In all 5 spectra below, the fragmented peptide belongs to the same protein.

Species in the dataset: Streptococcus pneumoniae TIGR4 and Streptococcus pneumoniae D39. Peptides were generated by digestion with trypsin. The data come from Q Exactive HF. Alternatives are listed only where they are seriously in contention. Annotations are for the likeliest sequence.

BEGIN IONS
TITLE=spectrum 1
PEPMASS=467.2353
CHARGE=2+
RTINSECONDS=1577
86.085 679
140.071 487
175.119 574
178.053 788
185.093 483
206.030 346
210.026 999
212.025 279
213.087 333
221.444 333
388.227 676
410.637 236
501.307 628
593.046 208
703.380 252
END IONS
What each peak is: y(1) at 175.119 | b(2)-H2O at 213.087 | y(3) at 388.227 | y(4) at 501.307 | y(6) at 703.380
Assignment: ETSDLNVR (confidence 0.99)

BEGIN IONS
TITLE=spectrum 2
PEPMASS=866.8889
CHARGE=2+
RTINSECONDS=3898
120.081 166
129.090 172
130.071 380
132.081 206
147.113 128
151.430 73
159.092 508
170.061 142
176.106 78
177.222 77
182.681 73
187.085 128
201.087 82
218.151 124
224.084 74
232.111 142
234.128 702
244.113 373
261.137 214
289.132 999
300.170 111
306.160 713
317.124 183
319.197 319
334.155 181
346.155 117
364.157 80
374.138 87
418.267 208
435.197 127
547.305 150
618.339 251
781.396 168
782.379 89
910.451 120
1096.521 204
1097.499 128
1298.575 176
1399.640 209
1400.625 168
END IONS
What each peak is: Imm-F at 120.081 | y(1) at 147.113 | Imm-W at 159.092 | int AE at 201.087 | y(2) at 218.151 | a(2) at 306.160 | y(3) at 319.197 | b(2) at 334.155 | y(4) at 418.267 | b(3) at 435.197 | y(5) at 547.305 | y(6) at 618.339 | y(7) at 781.396 | y(8) at 910.451 | y(10) at 1096.521 | y(12) at 1298.575 | y(13) at 1399.640
Assignment: WFTSDGEEYAEVTAK (confidence 0.99)

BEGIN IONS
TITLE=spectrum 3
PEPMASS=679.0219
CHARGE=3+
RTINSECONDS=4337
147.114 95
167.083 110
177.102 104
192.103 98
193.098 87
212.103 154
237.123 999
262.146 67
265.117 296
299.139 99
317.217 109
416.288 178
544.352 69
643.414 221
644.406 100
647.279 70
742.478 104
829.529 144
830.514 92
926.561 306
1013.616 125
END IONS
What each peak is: y(1) at 147.114 | int NP at 212.103 | a(2) at 237.123 | b(2) at 265.117 | y(3) at 317.217 | y(4) at 416.288 | y(5) at 544.352 | y(6) at 643.414 | y(7) at 742.478 | y(8) at 829.529 | y(9) at 926.561 | y(10) at 1013.616
Assignment: TYLGFDNPNSPSVVQVGLK (confidence 0.99)

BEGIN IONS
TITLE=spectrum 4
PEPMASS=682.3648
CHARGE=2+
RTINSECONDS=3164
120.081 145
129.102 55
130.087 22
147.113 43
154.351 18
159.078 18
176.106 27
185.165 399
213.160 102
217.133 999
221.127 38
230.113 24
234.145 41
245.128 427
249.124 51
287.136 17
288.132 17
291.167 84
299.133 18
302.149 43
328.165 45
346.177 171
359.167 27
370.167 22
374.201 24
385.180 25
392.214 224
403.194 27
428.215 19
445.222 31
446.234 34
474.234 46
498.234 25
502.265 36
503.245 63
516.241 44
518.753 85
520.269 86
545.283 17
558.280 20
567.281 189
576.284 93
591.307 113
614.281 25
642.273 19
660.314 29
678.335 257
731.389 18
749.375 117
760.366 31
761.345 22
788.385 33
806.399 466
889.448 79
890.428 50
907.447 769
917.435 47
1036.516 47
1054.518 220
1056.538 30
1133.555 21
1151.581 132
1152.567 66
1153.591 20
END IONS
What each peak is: Imm-F at 120.081 | y(1)-H2O at 129.102 | y(1)-NH3 at 130.087 | y(1) at 147.113 | int TG at 159.078 | a(2) at 185.165 | b(2) at 213.160 | int PF-CO at 217.133 | int FT-CO at 221.127 | int QT at 230.113 | y(2) at 234.145 | int PF at 245.128 | int FT at 249.124 | int SAQ at 287.136 | y(3) at 291.167 | int PFT-H2O at 328.165 | int PFT at 346.177 | y(4)-H2O at 374.201 | y(4) at 392.214 | int PFTG at 403.194 | y(10)-H2O 2+ at 445.222 | int PFTGA at 474.234 | y(5)-H2O at 502.265 | y(5)-NH3 at 503.245 | y(11)-H2O 2+ at 518.753 | y(5) at 520.269 | y(12)-H2O 2+ at 567.281 | y(12) 2+ at 576.284 | y(6) at 591.307 | y(7) at 678.335 | y(8) at 749.375 | y(9)-H2O at 788.385 | y(9) at 806.399 | y(10)-H2O at 889.448 | y(10)-NH3 at 890.428 | y(10) at 907.447 | y(11)-H2O at 1036.516 | y(11) at 1054.518 | b(11)-NH3 at 1056.538 | y(12)-H2O at 1133.555 | y(12) at 1151.581
Assignment: IVPFTGASAQTGSK (confidence 0.99)

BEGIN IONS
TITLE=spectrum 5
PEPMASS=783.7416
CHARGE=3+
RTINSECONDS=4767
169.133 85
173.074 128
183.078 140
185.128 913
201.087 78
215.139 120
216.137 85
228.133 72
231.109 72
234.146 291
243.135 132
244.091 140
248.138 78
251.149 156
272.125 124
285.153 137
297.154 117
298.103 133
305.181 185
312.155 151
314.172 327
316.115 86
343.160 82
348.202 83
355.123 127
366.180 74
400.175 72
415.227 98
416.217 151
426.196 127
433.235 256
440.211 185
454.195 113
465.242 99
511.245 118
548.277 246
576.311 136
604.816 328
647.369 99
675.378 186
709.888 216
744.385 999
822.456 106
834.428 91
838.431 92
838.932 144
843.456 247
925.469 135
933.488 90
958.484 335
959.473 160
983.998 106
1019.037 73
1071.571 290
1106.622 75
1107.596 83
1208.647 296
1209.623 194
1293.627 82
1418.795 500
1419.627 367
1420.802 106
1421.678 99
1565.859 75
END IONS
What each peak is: int EA-H2O at 183.078 | b(2) at 185.128 | int EA at 201.087 | int LE-CO at 215.139 | y(2)-H2O at 216.137 | int VQ at 228.133 | y(2) at 234.146 | int LE at 243.135 | int DQ at 244.091 | int IH at 251.149 | int DGV at 272.125 | int EAD-H2O at 298.103 | y(3) at 305.181 | int DVP at 312.155 | b(3) at 314.172 | int EAD at 316.115 | int VDQ at 343.160 | int PIH at 348.202 | int HLD at 366.180 | y(4)-H2O at 415.227 | y(4)-NH3 at 416.217 | y(4) at 433.235 | int PVDQ at 440.211 | y(5) at 548.277 | int PIHLD at 576.311 | y(11) 2+ at 604.816 | int PIHLDV at 675.378 | y(13) 2+ at 709.888 | y(7) at 744.385 | y(15)-H2O 2+ at 838.431 | y(15)-NH3 2+ at 838.932 | y(8) at 843.456 | y(9) at 958.484 | y(10) at 1071.571 | y(11) at 1208.647 | y(14) at 1565.859
Assignment: ALEADGVQFPIHLDVPVDQASK (confidence 0.99)

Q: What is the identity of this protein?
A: Oligopeptide-binding protein AmiA (amiA, P18791, Streptococcus pneumoniae).

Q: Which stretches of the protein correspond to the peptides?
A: WFTSDGEEYAEVTAK (105-119), ALEADGVQFPIHLDVPVDQASK (426-447), TYLGFDNPNSPSVVQVGLK (528-546), ETSDLNVR (558-565), IVPFTGASAQTGSK (598-611).

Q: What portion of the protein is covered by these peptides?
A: 78/659 residues (12%).